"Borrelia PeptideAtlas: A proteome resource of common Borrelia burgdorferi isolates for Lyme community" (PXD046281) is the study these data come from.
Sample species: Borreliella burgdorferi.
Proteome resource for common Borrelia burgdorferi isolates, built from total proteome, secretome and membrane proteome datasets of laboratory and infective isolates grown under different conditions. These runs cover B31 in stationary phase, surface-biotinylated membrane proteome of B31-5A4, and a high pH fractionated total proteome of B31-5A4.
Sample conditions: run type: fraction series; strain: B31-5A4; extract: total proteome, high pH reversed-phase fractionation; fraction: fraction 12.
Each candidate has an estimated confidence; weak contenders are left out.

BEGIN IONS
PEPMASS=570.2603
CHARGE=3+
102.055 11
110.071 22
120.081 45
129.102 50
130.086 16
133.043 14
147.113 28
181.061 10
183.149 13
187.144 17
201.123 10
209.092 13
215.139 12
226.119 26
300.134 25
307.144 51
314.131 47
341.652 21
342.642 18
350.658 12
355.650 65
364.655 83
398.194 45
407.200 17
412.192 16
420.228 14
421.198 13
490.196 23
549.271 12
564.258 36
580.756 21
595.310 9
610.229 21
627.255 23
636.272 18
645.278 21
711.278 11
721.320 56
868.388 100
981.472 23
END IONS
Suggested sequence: not identified
Observed mass: 1707.759 Da